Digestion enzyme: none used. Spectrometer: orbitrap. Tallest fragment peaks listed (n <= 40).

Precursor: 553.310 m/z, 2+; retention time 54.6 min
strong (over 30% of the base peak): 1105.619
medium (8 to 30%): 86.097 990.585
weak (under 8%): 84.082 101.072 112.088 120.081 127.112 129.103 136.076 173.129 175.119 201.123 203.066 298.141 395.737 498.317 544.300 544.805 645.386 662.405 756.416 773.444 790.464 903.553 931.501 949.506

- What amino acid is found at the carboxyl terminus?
  Arginine, written R.

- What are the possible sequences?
  DSIQFALRR (prob. 99%)

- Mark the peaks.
  175.119 (y1+); 662.405 (y5+); 790.464 (y6+); 395.737 (y6++); 903.553 (y7+); 990.585 (y8+); 203.066 (b2+); 931.501 (b8+); 498.317 (y4-NH3+); 645.386 (y5-NH3+); 773.444 (y6-NH3+); 298.141 (b3-H2O+); 544.300 (precursor-H2O++); 1105.619 (precursor+); 173.129 (int. SI-CO); 201.123 (int. SI); 86.097 (imm. L/I); 101.072 (imm. Q); 112.088 (imm. R-NH3); 120.081 (imm. F)

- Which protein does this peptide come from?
  V-type proton ATPase 116 kDa subunit a 1 (ATP6V0A1, Q93050), residues 331 to 339.

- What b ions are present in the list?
  b2 and b8.